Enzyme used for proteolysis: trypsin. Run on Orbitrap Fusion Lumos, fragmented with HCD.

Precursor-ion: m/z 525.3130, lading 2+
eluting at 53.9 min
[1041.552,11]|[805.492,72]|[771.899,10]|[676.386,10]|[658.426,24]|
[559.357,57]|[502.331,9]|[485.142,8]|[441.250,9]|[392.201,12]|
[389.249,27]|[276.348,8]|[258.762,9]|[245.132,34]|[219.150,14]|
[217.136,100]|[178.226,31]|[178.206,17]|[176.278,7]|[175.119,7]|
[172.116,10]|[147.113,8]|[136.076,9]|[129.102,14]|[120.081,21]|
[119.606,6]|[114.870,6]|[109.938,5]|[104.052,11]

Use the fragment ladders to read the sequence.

Neutral precursor mass: 1048.611 Da, from m/z 525.3130 at charge 2+.

Take water plus a proton (19.018) as the start and read the y series from the C-terminus:
y1 147.113: +128.095 = K
y(n) 389.249: +242.136 = a gap that may be E + L/I, or K + N (this step gives no order)
y(n) 502.331: +113.082 = L/I
y(n) 559.357: +57.026 = G
y(n) 658.426: +99.069 = V
y(n) 805.492: +147.066 = F
Between the last y ion and the whole peptide (MH+): 244.13 = a gap that may be F + P, or L/I + M (this step gives no order)

With a proton (1.007) as the starting point, the b ladder from the N-terminus reads:
b2 245.132: +244.125 = a gap that may be F + P, or L/I + M (this step gives no order)
b3 392.201: +147.069 = F

Putting the steps together: [gap 244.125]FVGL[gap 242.136]K. This is not a full sequence. I and L are not distinguished.

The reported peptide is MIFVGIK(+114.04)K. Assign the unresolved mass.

- MI: calculated 244.125, observed 244.125
- K(+114.04): calculated 242.138, observed 242.136
The peptide's calculated mass is 1048.610 Da.

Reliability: almost certain
Ion assignments:
| m/z | ion |
|---|---|
| 147.113 | y1 |
| 389.249 | y2 |
| 502.331 | y3 |
| 559.357 | y4 |
| 658.426 | y5 |
| 805.492 | y6 |
| 245.132 | b2 |
| 392.201 | b3 |
| 129.102 | y1-18 |
| 217.136 | a2 |
| 104.052 | M immonium |
| 120.081 | F immonium |